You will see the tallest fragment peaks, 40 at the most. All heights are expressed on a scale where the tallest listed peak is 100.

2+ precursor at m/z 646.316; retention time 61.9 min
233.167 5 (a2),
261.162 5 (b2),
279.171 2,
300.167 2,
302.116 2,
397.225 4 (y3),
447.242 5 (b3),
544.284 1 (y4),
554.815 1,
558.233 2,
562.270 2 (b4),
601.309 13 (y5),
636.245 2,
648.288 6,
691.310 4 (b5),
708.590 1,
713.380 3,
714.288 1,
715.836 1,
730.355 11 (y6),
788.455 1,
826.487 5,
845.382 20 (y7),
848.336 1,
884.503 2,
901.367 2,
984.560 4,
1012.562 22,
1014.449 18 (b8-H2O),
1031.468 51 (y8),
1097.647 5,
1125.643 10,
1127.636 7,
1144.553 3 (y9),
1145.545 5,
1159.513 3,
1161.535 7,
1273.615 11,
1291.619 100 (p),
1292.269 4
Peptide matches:
1. FLWDEGFHQL - very strong
Mods: none | Molecular formula: C63H82N14O16 | Calculated mass: 1290.6033 Da | Explained intensity: 68% | Bonds covered: 7 of 9 | Source protein: Mannosyl-oligosaccharide glucosidase (MOGS, Q13724) | Location: 448-457 | Protein's organism: Homo sapiens

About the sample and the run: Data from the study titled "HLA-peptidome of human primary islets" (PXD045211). Sample from Homo sapiens. Sample conditions: material: pancreatic islets; clinical group: non-diabetic donor; treatment: none (untreated); extract: HLA class I-bound peptides (W6/32 immunoprecipitation). The peptides were analyzed without enzymatic digestion. Data acquired on timsTOF SCP.